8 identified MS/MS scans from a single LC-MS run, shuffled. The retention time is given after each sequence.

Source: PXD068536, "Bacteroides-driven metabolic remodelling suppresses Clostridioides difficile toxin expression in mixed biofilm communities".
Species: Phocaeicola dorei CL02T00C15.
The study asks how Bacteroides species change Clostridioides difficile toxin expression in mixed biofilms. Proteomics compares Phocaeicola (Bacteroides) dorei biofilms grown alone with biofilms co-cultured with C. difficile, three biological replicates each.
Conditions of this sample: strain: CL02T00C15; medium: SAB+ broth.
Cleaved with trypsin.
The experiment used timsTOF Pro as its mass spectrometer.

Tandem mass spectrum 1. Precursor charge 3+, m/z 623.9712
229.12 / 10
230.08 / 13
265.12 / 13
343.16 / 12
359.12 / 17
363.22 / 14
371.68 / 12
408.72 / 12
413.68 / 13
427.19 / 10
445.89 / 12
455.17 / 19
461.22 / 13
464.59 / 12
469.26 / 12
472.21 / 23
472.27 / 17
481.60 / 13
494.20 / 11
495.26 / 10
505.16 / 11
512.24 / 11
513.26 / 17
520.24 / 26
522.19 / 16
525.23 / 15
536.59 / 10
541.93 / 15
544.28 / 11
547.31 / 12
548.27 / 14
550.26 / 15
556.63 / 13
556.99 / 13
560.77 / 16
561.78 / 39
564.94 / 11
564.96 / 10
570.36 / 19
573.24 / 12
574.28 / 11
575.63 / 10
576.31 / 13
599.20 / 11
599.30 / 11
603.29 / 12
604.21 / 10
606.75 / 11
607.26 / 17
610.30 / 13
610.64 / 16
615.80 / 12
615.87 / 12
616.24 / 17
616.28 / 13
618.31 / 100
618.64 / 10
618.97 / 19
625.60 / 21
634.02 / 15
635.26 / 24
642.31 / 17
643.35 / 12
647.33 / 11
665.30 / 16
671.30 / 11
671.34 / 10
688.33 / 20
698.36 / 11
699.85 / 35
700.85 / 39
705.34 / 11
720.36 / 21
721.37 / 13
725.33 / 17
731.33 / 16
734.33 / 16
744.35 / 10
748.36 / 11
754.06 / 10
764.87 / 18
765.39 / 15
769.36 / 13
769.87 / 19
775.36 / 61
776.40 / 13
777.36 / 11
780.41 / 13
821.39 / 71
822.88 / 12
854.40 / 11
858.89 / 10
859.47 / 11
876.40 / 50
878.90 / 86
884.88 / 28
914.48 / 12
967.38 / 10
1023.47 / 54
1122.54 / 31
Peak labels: 229.12 b_2; 343.16 b_3; 359.12 internal DNE; 455.17 b_4-NH3; 472.21 b_4; 512.24 y_9++; 520.24 internal NEYL; 522.19 internal DNEY; 561.78 y_10++; 618.31 y_11++; 635.26 b_5; 671.30 y_6-NH3; 688.33 y_6; 699.85 y_12++; 720.36 a_6; 731.33 b_6-NH3; 748.36 b_6; 775.36 y_7; 821.39 y_14++; 876.40 y_8; 878.90 y_15++; 1023.47 y_9; 1122.54 y_10
Call: LDNEYLVFTSHDTSTK (99%)
Elution time: 40.0 minutes

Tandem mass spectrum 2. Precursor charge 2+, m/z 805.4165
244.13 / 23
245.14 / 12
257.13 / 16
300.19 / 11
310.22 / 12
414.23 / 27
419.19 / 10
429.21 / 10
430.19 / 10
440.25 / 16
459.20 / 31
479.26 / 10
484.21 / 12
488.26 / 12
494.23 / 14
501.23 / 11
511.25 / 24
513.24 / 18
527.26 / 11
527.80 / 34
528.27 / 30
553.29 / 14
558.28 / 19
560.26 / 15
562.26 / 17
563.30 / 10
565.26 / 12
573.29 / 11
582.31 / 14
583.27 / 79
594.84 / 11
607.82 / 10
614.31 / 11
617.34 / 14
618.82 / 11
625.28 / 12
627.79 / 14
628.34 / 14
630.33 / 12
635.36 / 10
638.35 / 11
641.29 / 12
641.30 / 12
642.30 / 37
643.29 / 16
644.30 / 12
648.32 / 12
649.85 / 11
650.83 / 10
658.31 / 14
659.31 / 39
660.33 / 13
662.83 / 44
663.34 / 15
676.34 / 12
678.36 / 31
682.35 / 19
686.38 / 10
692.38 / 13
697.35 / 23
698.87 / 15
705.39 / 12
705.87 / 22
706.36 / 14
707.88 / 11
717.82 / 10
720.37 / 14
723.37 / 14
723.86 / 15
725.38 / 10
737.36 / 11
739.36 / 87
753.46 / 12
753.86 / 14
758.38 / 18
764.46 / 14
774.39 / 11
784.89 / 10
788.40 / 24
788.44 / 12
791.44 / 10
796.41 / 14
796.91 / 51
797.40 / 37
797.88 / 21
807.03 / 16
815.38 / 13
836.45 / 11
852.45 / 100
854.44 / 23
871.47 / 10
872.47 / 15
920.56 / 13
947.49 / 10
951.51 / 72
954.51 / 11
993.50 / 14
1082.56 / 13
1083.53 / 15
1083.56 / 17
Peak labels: 300.19 b_3; 414.23 b_4; 459.20 internal VNNM; 511.25 b_5-NH3; 528.27 b_5; 565.26 y_5-H2O; 583.27 y_5; 641.30 b_6-H2O; 642.30 b_6-NH3; 659.31 b_6; 739.36 y_7; 758.38 b_7; 796.41 parent-H2O++; 796.91 parent-NH3++; 852.45 y_8; 854.44 b_8-NH3; 871.47 b_8; 951.51 y_9; 1082.56 y_10; 1083.56 y_10 isotope
Call: SLVNNMVIGVSEGYK (99%)
Elution time: 46.2 minutes

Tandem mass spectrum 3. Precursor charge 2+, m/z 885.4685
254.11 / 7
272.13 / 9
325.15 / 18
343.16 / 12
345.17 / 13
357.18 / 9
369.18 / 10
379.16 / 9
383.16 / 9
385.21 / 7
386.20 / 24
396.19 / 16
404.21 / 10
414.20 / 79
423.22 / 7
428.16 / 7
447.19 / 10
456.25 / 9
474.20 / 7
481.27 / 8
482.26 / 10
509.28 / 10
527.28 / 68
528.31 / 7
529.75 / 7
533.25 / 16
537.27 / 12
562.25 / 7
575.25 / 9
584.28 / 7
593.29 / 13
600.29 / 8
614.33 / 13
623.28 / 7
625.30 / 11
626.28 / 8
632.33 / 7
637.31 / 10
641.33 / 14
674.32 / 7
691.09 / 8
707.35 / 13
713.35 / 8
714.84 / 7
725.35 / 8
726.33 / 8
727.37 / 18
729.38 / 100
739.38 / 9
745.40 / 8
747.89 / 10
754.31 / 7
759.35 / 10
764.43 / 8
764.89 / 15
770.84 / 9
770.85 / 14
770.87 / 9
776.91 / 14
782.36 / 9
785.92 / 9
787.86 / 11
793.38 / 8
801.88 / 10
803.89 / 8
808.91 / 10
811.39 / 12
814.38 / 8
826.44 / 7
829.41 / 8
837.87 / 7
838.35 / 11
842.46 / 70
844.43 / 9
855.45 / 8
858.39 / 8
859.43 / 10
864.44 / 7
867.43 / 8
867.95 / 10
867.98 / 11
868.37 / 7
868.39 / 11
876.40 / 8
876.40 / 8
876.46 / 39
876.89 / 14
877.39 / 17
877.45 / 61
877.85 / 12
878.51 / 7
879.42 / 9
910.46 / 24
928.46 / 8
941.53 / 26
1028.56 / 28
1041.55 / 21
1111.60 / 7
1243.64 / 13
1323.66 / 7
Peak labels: 272.13 b_3; 325.15 b_4-H2O; 343.16 b_4; 386.20 y_4-H2O; 396.19 b_5-H2O; 404.21 y_4; 414.20 b_5; 509.28 b_6-H2O; 527.28 b_6; 533.25 y_5; 632.33 y_6; 641.33 b_7; 725.35 b_8-NH3; 729.38 y_7; 776.91 y_16-NH3++; 811.39 b_9-H2O; 829.41 b_9; 842.46 y_8; 876.46 parent-H2O++; 910.46 b_10-H2O; 928.46 b_10; 941.53 y_9; 1028.56 y_10; 1041.55 b_11; 1111.60 y_11-H2O; 1243.64 y_12
Call: EAAAAINTSVLPVEAEGK (99%)
Elution time: 41.1 minutes

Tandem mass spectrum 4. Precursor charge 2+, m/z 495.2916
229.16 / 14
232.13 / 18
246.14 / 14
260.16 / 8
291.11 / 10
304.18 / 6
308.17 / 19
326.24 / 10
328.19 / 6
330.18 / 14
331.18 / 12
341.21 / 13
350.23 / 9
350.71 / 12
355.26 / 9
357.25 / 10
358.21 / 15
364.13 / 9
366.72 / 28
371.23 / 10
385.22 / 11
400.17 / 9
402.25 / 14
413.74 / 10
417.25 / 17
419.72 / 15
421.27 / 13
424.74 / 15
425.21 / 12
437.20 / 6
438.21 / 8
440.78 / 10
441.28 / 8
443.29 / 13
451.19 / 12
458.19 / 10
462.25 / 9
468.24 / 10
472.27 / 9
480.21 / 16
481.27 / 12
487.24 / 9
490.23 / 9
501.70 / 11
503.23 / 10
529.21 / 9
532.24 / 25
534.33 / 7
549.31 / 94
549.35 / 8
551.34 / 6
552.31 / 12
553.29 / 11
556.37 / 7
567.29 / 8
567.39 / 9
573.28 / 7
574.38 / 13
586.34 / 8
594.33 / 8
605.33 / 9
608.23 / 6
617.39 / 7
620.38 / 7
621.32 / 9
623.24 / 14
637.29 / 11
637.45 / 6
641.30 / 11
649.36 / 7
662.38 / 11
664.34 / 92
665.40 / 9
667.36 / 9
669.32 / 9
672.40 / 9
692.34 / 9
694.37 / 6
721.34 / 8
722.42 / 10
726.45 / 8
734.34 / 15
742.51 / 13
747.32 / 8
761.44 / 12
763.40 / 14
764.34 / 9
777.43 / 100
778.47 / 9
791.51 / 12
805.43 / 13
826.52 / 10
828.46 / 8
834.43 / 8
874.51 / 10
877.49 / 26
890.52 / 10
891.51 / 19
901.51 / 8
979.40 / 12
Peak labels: 326.24 b_3; 385.22 y_3-NH3; 441.28 b_4; 490.23 internal DFLN; 549.31 y_4; 664.34 y_5; 777.43 y_6; 890.52 y_7
Call: VLIDFLNR (90%)
Elution time: 48.5 minutes

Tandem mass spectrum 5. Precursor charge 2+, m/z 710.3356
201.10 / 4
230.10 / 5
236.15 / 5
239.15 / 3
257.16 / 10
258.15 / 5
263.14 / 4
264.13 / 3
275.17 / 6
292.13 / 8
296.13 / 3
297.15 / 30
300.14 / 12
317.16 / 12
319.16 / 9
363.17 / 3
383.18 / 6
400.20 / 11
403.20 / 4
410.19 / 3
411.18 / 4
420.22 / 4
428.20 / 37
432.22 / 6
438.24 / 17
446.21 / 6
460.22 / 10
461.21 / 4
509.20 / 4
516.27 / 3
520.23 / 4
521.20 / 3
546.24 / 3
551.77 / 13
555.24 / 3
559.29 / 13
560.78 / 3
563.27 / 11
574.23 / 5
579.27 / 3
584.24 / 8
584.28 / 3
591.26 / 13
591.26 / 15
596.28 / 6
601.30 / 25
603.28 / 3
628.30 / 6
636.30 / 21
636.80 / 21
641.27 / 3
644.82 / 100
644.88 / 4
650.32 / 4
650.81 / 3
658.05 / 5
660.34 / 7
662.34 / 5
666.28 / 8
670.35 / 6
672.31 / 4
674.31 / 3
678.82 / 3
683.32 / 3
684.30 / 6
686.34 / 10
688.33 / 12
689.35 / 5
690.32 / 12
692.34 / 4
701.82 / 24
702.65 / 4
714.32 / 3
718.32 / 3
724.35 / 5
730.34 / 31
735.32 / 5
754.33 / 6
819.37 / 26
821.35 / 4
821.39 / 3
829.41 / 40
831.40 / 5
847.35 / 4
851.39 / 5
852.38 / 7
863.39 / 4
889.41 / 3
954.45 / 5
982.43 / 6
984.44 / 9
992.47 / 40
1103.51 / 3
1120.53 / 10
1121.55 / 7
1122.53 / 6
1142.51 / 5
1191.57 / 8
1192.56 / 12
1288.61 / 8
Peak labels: 201.10 a_2; 257.16 y_2-H2O; 258.15 y_2-NH3; 263.14 internal YV; 264.13 internal QY-CO; 275.17 y_2; 292.13 internal QY; 297.15 internal PAQ; 300.14 b_3; 363.17 internal AQY; 400.20 a_4; 410.19 b_4-H2O; 411.18 b_4-NH3; 420.22 y_3-H2O; 428.20 b_4; 438.24 y_3; 460.22 internal PAQY; 551.77 y_8-H2O++; 559.29 internal PAQYV; 563.27 a_5; 574.23 b_5-NH3; 584.24 internal EYYQ; 584.28 y_4-NH3; 591.26 b_5; 596.28 y_9++; 601.30 y_4; 636.30 y_10-NH3++; 636.80 y_10-NH3++ isotope; 644.82 y_10++; 662.34 a_6; 672.31 b_6-H2O; 688.33 internal PAQYVE; 690.32 b_6; 701.82 parent-NH3++; 730.34 y_5; 819.37 b_7; 829.41 y_6; 982.43 b_8; 992.47 y_7; 1103.51 y_8-NH3; 1120.53 y_8; 1191.57 y_9; 1288.61 y_10
Call: MPAQYVEYYQK (99%)
Elution time: 35.7 minutes

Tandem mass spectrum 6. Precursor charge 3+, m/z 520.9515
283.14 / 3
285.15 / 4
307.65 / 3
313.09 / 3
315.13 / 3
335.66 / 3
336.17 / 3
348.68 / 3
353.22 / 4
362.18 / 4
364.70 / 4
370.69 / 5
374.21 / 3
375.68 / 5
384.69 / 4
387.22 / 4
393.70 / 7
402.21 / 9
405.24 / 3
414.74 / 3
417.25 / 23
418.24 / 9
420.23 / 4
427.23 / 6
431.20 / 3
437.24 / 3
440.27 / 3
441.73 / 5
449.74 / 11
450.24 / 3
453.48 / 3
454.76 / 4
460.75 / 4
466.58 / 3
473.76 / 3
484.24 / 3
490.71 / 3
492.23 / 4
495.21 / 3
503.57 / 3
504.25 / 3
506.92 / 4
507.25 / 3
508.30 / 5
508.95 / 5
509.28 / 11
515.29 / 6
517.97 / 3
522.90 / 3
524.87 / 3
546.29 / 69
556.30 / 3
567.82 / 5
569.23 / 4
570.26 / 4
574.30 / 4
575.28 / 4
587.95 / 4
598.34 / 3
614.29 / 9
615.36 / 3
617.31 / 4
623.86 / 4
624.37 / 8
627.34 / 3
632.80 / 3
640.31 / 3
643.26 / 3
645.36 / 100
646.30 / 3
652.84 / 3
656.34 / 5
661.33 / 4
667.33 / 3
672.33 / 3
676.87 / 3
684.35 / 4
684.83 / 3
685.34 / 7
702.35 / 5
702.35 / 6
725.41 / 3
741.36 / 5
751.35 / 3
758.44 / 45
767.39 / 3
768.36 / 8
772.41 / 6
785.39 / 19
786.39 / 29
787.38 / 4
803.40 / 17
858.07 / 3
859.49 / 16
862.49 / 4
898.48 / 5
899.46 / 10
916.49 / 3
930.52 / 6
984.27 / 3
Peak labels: 283.14 internal PNA; 307.65 b_5-NH3++; 393.70 b_7-NH3++; 402.21 b_7++; 417.25 y_3; 420.23 b_3; 449.74 b_8-H2O++; 450.24 b_8-NH3++; 546.29 y_4; 614.29 b_5-NH3; 627.34 y_5-H2O; 645.36 y_5; 652.84 y_11++; 684.35 b_6-H2O; 685.34 b_6-NH3; 702.35 b_6; 758.44 y_6; 785.39 b_7-H2O; 786.39 b_7-NH3; 803.40 b_7; 859.49 y_7; 898.48 b_8-H2O; 899.46 b_8-NH3; 916.49 b_8; 930.52 y_8
Call: QKYPNATIVEIER (99%)
Elution time: 35.1 minutes

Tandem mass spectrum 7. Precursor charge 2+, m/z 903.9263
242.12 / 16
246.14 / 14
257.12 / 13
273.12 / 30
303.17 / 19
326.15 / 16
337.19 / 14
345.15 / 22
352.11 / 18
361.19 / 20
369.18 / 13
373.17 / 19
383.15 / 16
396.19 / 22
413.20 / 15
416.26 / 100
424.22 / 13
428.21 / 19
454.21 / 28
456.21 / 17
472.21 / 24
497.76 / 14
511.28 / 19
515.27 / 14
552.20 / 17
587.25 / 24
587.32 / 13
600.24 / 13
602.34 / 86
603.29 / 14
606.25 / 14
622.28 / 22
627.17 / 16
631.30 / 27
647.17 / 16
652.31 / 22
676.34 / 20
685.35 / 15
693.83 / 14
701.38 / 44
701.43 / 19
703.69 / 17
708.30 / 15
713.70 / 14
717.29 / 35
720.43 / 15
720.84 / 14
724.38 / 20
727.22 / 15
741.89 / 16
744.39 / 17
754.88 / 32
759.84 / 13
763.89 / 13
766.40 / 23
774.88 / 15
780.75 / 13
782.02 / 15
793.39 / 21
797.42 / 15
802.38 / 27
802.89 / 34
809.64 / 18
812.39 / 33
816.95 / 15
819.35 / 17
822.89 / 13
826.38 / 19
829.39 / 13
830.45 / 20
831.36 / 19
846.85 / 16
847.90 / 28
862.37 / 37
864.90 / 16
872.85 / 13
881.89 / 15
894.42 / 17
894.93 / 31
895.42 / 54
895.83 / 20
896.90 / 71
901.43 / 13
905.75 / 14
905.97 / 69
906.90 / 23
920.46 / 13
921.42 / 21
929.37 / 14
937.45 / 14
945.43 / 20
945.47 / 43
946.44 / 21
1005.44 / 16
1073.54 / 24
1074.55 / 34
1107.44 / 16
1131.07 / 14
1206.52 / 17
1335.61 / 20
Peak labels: 273.12 b_3; 303.17 y_2; 326.15 b_4-H2O; 416.26 y_3; 454.21 b_5-H2O; 472.21 b_5; 587.25 b_6; 602.34 y_4; 717.29 b_7-NH3; 802.38 y_13-H2O++; 830.45 y_6; 862.37 b_8; 894.93 parent-H2O++; 895.42 parent-NH3++; 945.47 y_7; 1073.54 y_8; 1335.61 y_10
Call: ANSAQDFQDEVWLQR (99%)
Elution time: 44.3 minutes

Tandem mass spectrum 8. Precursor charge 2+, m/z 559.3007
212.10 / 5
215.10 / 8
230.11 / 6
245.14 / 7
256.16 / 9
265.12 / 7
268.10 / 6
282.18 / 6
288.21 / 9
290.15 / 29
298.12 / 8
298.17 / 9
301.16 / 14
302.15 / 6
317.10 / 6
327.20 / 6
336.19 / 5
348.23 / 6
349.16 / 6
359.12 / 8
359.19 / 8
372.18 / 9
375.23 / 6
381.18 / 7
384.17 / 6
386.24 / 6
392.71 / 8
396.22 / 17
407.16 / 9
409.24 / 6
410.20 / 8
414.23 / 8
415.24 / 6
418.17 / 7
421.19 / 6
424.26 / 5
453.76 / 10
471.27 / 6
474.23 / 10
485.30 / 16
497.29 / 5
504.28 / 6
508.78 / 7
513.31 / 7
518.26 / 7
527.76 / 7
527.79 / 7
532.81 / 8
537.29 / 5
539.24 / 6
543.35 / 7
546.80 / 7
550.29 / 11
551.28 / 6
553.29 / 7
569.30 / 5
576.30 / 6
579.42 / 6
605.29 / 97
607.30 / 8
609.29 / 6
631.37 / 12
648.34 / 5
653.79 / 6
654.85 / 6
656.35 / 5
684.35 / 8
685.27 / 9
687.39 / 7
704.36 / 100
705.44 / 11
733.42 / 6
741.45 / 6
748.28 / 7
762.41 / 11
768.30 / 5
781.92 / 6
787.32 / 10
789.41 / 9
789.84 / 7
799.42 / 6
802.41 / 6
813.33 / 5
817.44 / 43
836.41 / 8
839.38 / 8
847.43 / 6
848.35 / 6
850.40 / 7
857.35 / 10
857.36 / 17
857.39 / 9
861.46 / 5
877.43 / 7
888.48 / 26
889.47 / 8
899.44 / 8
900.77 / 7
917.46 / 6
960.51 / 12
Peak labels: 212.10 b_3-H2O; 230.11 b_3; 256.16 internal AAL; 290.15 y_2; 301.16 b_4; 386.24 a_5; 396.22 b_5-H2O; 414.23 b_5; 513.31 b_6; 550.29 parent-H2O++; 605.29 y_5; 704.36 y_6; 799.42 y_7-H2O; 817.44 y_7; 888.48 y_8
Call: GTAALVTVDDR (98%)
Elution time: 30.7 minutes